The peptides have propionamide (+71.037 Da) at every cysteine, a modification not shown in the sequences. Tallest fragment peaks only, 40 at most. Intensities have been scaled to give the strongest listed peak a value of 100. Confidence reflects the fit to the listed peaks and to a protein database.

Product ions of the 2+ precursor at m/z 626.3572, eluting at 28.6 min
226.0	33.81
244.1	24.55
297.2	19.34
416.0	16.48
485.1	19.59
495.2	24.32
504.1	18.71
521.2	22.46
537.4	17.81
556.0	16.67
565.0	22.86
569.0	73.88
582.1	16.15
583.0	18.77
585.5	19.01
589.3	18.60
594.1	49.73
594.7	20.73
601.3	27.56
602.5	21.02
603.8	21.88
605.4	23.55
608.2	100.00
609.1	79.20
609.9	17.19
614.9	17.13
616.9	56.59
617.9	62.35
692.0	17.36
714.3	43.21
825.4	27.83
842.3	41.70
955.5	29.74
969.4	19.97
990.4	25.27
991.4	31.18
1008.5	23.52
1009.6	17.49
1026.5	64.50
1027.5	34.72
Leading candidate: PQALQIQTQPK
Confidence in the match: 99%
Modified residues: none
Molecular formula: C55H94N16O17
Theoretical neutral mass: 1250.6983 Da
Error: +1.2 ppm
Intensity explained: 36%
Bond coverage: 6 of 10
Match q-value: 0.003
Protein: CDKN1A interacting zinc finger protein 1 (Ciz1, Q8VEH2)
Species: Mus musculus
Measured neutral mass: 1250.700 Da
Peptide ends: one end was not made by the enzyme
Peak assignments:
y2	244.1
y5	601.3
y6	714.3
y7	842.3
y8	955.5
y9	1026.5
b2	226.0
b3	297.2
b9	1008.5
b5-NH3	521.2
b9-H2O	990.4
prec-H2O++	616.9
y9 isotope	1027.5

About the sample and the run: Taxon: Mus musculus. The study asks how Xist RNA repeat regions recruit Polycomb complexes during the start of X-chromosome loss of activity, using Xist-inducible mutants in male mouse embryonic stem cells. ChIRP-MS captured the proteins bound to full-length Xist and to Xist lacking the B and C repeats after doxycycline induction at day 3 of differentiation, with uninduced full-length cells as the negative control. Only one run, the ΔB+C induced sample, is deposited here. Experimental condition: strain: male embryonic stem cells, Xist-TetOP; material: differentiating embryonic stem cells; treatment: doxycycline (Xist induction); dose: 1.5 µg/ml; time: day 3 of differentiation; medium: LIF withdrawal differentiation medium (DMEM, 10% FBS); extract: Xist ChIRP pull-down, SDS-PAGE separated. Proteolysis: trypsin. The mass spectrometer used for acquisition was LTQ Orbitrap Velos. Expect fragment mass errors of up to 0.5 m/z.